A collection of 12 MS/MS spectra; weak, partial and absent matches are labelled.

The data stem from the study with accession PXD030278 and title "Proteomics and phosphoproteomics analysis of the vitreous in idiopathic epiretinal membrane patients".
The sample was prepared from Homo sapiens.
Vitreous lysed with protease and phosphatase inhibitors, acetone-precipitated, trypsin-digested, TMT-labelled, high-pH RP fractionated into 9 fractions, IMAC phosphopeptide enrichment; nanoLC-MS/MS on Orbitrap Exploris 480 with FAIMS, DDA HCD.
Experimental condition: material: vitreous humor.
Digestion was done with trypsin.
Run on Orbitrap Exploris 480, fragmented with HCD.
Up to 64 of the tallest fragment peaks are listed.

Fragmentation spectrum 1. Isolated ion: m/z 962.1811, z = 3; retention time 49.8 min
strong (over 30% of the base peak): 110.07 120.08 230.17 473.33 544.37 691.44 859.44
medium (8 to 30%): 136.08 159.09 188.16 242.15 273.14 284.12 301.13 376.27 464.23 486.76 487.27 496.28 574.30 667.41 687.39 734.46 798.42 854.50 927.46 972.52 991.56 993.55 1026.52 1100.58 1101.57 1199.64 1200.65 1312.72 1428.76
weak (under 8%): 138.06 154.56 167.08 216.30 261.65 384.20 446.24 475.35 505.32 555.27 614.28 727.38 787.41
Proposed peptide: (tmt)-EQSIGDIQVLN(deam)GYFVHYFAPK(tmt)
Confidence: 85%
Calculated monoisotopic mass: 2883.5213 Da
Matched intensity: 73%
Neutral mass: 2883.521 Da
Assigned peaks:
110.07,imm H
120.08,imm F
136.08,imm Y
230.17,cleaved tag
242.15,internal IQ
301.13,internal HY
376.27,y1
384.20,internal FVH
473.33,y2
487.27,b2
496.28,y6^2
544.37,y3
574.30,b3
687.39,b4
691.44,y4
727.38,b5-NH3
854.50,y5
859.44,b6
972.52,b7
991.56,y6
1100.58,b8
1199.64,b9
1200.65,b9 M+1
1312.72,b10

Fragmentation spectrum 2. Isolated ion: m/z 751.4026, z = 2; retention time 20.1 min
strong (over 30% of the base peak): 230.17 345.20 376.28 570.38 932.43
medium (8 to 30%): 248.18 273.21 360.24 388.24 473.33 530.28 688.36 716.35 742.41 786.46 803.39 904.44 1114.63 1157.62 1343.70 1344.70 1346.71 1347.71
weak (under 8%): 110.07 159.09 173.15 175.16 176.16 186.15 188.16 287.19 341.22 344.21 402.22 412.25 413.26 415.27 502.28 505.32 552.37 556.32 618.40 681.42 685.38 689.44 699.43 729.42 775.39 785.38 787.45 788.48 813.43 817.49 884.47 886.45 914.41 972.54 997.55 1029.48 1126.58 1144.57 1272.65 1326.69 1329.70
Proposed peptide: (tmt)-N(deam)GQWSEPPK(tmt)
Confidence: 99%
Calculated monoisotopic mass: 1500.7978 Da
Matched intensity: 64%
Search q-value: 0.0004
Neutral mass: 1500.791 Da
Assigned peaks:
159.09,imm W
230.17,cleaved tag
345.20,b1
376.28,y1
402.22,b2
473.33,y2
502.28,a3
530.28,b3
552.37,y3-H2O
570.38,y3
688.36,a4
699.43,y4
716.35,b4
775.39,a5
785.38,b5-H2O
803.39,b5
904.44,a6
914.41,b6-H2O
932.43,b6
972.54,y6
1029.48,b7
1157.62,y8

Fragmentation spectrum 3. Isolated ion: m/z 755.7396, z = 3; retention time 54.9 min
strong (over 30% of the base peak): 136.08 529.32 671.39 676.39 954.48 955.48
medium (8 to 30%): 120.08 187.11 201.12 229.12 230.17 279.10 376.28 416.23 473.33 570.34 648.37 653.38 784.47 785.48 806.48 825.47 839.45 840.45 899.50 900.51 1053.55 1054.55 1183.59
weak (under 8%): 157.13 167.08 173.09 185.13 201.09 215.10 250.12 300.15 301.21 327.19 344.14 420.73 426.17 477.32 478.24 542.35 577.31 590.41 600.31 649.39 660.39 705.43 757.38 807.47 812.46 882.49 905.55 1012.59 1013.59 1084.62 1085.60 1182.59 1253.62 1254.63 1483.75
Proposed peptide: (tmt)-ADLFYDVEALDLES(-h2o)PK(tmt)
Confidence: 75%
Other possibilities: (tmt)-ADLFYDVEALDLE(-h2o)SPK(tmt) (15%)
Neutral mass: 2264.197 Da
Assigned peaks, assuming the first:
120.08,imm F
136.08,imm Y
157.13,internal AL-CO
167.08,internal S(-h2o)P
173.09,internal EA-CO
185.13,internal AL
187.11,internal DV-CO
201.09,internal EA
201.12,internal DL-CO
215.10,internal DV
229.12,internal DL
230.17,cleaved tag
279.10,internal YD
300.15,internal VEA
301.21,b1
327.19,y4-H2O^2
344.14,internal DVE
376.28,y1
416.23,b2
426.17,internal FYD
473.33,y2
529.32,b3
542.35,y3
653.38,y4-H2O
671.39,y4
676.39,b4
784.47,y5
839.45,b5
899.50,y6
954.48,b6
1012.59,y7
1053.55,b7
1182.59,b8
1253.62,b9

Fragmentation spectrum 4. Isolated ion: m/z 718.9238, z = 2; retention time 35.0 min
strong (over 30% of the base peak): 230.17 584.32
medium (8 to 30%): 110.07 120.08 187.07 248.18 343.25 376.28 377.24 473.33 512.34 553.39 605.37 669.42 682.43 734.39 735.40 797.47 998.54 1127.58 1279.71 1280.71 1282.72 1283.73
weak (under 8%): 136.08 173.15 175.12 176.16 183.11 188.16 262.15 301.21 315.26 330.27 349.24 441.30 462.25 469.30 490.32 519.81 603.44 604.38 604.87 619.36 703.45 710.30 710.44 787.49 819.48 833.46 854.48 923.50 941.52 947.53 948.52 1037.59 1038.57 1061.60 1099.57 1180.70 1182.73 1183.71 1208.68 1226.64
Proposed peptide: (tmt)-FLEDVK(succ)K(tmt)
Confidence: 40%
Neutral mass: 1435.833 Da
Assigned peaks:
120.08,imm F
230.17,cleaved tag
349.24,a1
376.28,y1
377.24,b1
490.32,b2
604.38,y2
619.36,b3
703.45,y3
734.39,b4
833.46,b5
947.53,y5

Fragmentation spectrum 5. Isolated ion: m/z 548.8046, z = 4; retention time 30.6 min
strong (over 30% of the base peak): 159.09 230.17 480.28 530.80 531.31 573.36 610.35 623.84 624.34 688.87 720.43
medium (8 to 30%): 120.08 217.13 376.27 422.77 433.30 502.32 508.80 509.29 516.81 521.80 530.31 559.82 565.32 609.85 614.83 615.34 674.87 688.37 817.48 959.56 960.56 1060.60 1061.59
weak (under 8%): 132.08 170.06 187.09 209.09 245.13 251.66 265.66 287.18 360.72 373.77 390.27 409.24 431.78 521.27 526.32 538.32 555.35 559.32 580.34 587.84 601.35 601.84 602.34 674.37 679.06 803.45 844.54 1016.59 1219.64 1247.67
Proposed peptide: (tmt)-K(tmt)AADDTWEPFAS(-h2o)GK(tmt)
Confidence: 90%
Calculated monoisotopic mass: 2191.1882 Da
Matched intensity: 75%
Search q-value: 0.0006
Neutral mass: 2191.189 Da
Assigned peaks:
120.08,imm F
159.09,imm W
217.13,internal PF-CO
230.17,cleaved tag
245.13,internal PF
251.66,y3^2
287.18,y4^2
360.72,y5^2
376.27,y1
409.24,y6^2
422.77,b4^2
433.30,y2
480.28,b5^2
502.32,y3
521.80,b6-H2O^2
530.80,b6^2
531.31,b6^2 M+1
555.35,y4-H2O
573.36,y4
614.83,b7-H2O^2
615.34,b7-NH3^2
623.84,b7^2
624.34,b7^2 M+1
688.37,b8^2
688.87,b8^2 M+1
720.43,y5
817.48,y6
844.54,b4
959.56,b5
960.56,b5 M+1
1060.60,b6

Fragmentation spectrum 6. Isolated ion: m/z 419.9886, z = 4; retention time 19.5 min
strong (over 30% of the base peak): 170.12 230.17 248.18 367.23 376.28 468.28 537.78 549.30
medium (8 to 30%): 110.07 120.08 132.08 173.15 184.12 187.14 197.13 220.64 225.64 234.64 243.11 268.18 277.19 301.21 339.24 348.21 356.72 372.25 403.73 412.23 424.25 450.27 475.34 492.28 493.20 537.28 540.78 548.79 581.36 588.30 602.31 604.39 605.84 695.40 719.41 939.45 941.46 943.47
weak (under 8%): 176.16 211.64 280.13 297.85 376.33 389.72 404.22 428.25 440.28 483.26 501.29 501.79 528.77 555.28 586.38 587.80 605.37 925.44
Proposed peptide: (tmt)-HTLNQIDEVK(tmt) and a sodium ion in place of a proton (+21.982 Da), position not fixed by the fragments
Confidence: 90%
Neutral mass: 1675.925 Da
Assigned peaks:
110.07,imm H
184.12,b1^2
225.64,b2-H2O^2
230.17,cleaved tag
234.64,b2^2
243.11,internal NQ
339.24,a1
348.21,b4^2
367.23,b1
376.28,y1
412.23,b5^2
440.28,a2
450.27,b2-H2O
468.28,b2
475.34,y2
483.26,y6-NH3^2
493.20,internal NQID(na)
537.28,b7^2
548.79,y7^2
581.36,b3
586.38,y3-H2O
604.39,y3
695.40,b4

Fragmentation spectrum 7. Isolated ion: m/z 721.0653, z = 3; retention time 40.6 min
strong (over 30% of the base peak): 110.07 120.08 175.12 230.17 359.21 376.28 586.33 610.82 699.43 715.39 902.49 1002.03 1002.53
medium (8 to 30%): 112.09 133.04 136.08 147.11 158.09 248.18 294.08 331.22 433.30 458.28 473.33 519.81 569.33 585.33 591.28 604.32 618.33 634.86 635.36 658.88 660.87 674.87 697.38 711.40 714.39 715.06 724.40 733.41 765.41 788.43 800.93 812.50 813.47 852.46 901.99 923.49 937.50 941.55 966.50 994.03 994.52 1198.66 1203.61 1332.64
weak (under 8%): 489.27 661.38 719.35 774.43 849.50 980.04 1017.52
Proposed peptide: (tmt)-EVQLVETGGGLIQPGGSLR plus a sodium ion in place of a proton (+21.982 Da), site not determined
Confidence: 40%
Neutral mass: 2160.174 Da
Assigned peaks:
112.09,imm R-NH3
158.09,y1-NH3
175.12,y1
230.17,cleaved tag
331.22,a1
359.21,b1
458.28,b2
489.27,y5
586.33,b3
699.43,b4
714.39,y7
715.06,p-H2O^3
715.39,p-NH3^3
788.43,y16^2
852.46,y17^2
901.99,y18^2
902.49,y18^2 M+1
1203.61,b10-H2O

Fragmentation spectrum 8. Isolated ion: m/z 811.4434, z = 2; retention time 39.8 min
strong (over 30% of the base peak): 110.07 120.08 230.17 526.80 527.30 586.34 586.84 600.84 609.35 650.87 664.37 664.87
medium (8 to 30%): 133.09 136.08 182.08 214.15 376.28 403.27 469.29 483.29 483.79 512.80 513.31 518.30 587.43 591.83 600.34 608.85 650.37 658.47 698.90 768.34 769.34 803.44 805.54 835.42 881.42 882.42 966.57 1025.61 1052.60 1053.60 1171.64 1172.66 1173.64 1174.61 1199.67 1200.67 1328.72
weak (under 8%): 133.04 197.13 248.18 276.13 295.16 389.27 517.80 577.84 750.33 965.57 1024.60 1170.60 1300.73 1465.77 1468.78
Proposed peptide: (tmt)-K(tmt)AFC(cam)SFQIY
Confidence: 99%
Calculated monoisotopic mass: 1620.8740 Da
Matched intensity: 30%
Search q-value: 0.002
Neutral mass: 1620.872 Da
Assigned peaks:
120.08,imm F
133.04,imm C(cam)
136.08,imm Y
182.08,y1
230.17,cleaved tag
295.16,y2
483.29,b4^2
483.79,b4^2 M+1
517.80,b5-H2O^2
518.30,b5-NH3^2
526.80,b5^2
587.43,b1
591.83,b6-NH3^2
600.34,b6^2
658.47,b2
664.37,b7^2
805.54,b3
965.57,b4
1024.60,a5
1052.60,b5
1053.60,b5 M+1
1199.67,b6

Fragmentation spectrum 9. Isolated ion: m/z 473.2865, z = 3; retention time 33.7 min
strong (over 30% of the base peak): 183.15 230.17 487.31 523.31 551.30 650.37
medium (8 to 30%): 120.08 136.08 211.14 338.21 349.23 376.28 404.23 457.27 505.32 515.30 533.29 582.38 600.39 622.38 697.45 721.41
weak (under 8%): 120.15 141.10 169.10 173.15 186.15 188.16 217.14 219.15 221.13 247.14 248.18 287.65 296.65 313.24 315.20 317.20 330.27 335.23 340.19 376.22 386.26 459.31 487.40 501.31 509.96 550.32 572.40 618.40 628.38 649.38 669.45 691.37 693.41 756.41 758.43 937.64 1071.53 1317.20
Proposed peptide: unassigned
Neutral mass: 1416.838 Da

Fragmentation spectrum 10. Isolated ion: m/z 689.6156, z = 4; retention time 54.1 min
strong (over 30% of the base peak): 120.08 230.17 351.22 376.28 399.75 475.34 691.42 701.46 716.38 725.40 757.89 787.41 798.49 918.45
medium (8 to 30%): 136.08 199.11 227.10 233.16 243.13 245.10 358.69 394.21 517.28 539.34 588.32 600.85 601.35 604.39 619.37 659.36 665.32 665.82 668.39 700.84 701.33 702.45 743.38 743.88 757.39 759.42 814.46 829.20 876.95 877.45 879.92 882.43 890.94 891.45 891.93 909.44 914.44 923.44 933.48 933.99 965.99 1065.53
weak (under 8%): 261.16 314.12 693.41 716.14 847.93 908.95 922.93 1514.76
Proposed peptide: (tmt)-GTEAAGAMFLEAIPM(ox)SIPPEVK(tmt) + a sodium ion in place of a proton (+21.982 Da) (site open)
Confidence: 70%
Other possibilities: (tmt)-GTEAAGAMFLEAIP(ox)MSIPPEVK(tmt) plus a sodium ion in place of a proton (+21.982 Da), site not determined (15%)
Neutral mass: 2754.433 Da
Assigned peaks, assuming the first:
120.08,imm F
199.11,internal PE-CO
227.10,internal PE
230.17,cleaved tag
233.16,internal FL-CO
245.10,internal PM(ox)
261.16,internal FL
351.22,y4^2
376.28,y1
399.75,y5^2
475.34,y2
517.28,b3
588.32,b4
604.39,y3
659.36,b5
716.38,b6
759.42,a7
787.41,b7
798.49,y5
918.45,b8
1065.53,b9

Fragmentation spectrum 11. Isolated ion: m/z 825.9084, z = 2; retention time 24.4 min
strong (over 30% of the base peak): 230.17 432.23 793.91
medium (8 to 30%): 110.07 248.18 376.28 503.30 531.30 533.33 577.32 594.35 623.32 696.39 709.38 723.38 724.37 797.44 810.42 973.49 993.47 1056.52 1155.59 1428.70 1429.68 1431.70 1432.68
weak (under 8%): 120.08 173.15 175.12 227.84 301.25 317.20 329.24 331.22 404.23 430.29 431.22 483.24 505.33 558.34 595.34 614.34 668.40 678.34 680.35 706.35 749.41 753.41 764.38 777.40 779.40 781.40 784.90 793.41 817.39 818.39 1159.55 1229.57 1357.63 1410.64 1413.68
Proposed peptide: (tmt)-SDVM(ox)YTDW(diox)K(tmt)
Confidence: 90%
Calculated monoisotopic mass: 1649.8013 Da
Matched intensity: 54%
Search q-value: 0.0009
Neutral mass: 1649.802 Da
Assigned peaks:
230.17,cleaved tag
317.20,b1
376.28,y1
404.23,a2
432.23,b2
503.30,a3
531.30,b3
577.32,y2-NH3
594.35,y2
614.34,b4-CH4SO
678.34,b4
709.38,y3
777.40,b5-CH4SO
793.91,p-CH4SO^2
810.42,y4
817.39,p-NH3^2
973.49,y5
1056.52,y6-CH4SO
1155.59,y7-CH4SO

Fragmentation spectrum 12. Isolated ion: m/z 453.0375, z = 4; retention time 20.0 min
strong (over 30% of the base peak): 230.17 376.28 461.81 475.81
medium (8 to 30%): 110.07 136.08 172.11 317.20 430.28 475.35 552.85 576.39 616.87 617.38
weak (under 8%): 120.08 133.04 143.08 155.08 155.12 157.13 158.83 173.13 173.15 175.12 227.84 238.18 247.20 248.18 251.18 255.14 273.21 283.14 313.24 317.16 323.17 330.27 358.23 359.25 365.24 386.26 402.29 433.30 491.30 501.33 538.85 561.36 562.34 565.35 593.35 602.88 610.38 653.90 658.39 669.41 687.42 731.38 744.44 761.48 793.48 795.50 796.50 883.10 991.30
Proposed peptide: (tmt)-SIYK(tmt)PGQTVK(tmt) picked at isotope +1
Confidence: 99%
Calculated monoisotopic mass: 1807.1176 Da
Matched intensity: 68%
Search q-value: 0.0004
Neutral mass: 1808.121 Da (M+1 peak)
Assigned peaks:
136.08,imm Y
155.08,internal PG
230.17,cleaved tag
238.18,y2^2
283.14,internal PGQ
317.20,b1
359.25,y1-NH3
376.28,y1
402.29,a2
430.28,b2
475.35,y2
475.81,b4^2
552.85,b6^2
565.35,a3
576.39,y3
593.35,b3
616.87,b7^2
658.39,b8-H2O^2
687.42,y4-NH3
744.44,y5-NH3
761.48,y5